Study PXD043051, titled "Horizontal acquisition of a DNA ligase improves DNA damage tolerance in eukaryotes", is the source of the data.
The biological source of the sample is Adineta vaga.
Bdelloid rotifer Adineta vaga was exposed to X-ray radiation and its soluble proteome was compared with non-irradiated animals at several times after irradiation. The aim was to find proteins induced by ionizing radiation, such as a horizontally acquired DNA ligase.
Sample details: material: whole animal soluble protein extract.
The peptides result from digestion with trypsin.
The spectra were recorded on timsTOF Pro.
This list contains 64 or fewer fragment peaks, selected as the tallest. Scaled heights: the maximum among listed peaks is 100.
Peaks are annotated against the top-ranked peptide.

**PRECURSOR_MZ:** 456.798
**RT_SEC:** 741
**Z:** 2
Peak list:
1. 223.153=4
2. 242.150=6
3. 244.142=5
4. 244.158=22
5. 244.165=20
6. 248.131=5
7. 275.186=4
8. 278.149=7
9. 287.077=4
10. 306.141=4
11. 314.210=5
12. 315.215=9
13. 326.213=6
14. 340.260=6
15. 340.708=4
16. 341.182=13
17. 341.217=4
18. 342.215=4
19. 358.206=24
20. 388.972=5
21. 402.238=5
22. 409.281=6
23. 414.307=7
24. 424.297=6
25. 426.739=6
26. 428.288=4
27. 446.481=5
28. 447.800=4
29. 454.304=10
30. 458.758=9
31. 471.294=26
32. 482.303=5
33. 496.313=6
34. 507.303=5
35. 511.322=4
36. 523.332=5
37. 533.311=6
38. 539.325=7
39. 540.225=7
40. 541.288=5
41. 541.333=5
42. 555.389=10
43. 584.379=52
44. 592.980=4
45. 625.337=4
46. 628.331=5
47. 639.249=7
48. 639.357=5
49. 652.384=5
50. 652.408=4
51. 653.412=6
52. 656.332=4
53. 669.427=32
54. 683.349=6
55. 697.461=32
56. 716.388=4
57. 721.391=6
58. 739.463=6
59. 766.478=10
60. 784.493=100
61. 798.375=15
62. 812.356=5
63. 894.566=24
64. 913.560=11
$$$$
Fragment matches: y2+ 244.165 | y3+ 358.206 | y4+ 471.294 | y5+ 584.379 | y6+ 697.461 | y7+ 784.493 | b5+ 555.389 | b6+ 669.427 | b7+ 766.478 | y3-NH3+ 341.182 | b4-H2O+ 424.297 | b6-NH3+ 652.408 | b6-H2O++ 326.213 | precursor-H2O++ 447.800 | int SLI 314.210 | int LIL 340.260 | int ILN 341.217 | int LILN 454.304
Suggested sequence: KSLILNPK
Certainty: firm
Close rivals: -
Modifications: none
Formula: C42H77N11O11
Backbone bonds with an ion: 7 of 7
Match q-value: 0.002
Measured neutral mass: 911.581 Da
Order taken from the database: none